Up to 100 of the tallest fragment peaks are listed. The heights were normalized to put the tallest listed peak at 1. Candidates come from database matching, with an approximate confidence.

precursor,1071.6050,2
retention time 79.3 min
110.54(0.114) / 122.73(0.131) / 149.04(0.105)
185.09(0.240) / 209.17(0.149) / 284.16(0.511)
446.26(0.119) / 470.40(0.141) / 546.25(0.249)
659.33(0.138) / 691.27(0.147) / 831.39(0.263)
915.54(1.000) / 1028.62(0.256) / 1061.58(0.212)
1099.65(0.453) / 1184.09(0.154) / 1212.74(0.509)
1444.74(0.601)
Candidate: (ac)-AAVFDLDGVLALPAVFGVLGR (0.40) or none of these (0.60)
Precursor neutral mass: 2141.195 Da
Fragment matches: 915.54 -> y9+, 284.16 -> b3+, 1212.74 -> y12+, 1099.65 -> y11+, 831.39 -> b8+, 1028.62 -> y10+, 546.25 -> b5+, 185.09 -> b2+, 659.33 -> b6+

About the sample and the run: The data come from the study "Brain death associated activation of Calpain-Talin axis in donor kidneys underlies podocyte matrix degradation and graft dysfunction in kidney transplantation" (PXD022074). This one is from Homo sapiens. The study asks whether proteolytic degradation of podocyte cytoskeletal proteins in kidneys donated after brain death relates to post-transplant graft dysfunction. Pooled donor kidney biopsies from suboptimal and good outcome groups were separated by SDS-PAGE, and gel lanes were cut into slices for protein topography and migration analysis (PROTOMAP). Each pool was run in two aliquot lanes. The sample was digested using trypsin. Instrument used: Q Exactive HF.